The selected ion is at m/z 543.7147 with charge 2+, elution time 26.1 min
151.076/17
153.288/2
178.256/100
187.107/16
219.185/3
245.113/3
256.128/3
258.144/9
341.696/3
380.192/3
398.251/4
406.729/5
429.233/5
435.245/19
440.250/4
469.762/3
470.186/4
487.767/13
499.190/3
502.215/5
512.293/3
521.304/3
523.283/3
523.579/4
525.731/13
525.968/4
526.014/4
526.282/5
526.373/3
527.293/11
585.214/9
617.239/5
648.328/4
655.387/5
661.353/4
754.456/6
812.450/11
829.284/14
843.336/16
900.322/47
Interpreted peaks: 187.107 = y2+ +PA | 258.144 = y3+ +A | 502.215 = y5+ +DE | 617.239 = y6+ +D | 843.336 = y8+ +PE | 470.186 = b5+ | 585.214 = b6+ +D | 829.284 = b8+ +DE | 900.322 = b9+ +A
Candidates, best first:
1) GGEPEDDEAPA | 0.99
PTMs: none
Monoisotopic mass: 1085.4149 Da
Precursor error: -0.1 ppm
Explained intensity: 31%
Cleavages seen: 5 of 10
Neutral mass: 1085.415 Da

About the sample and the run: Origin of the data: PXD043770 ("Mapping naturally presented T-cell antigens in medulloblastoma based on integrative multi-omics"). The sample under study is from Homo sapiens. The sample: material: brain tumor tissue; clinical group: medulloblastoma; extract: HLA class I immunoprecipitation (W6/32). Protease digestion: not performed. Recorded with CID fragmentation (instrument: Orbitrap Fusion Lumos).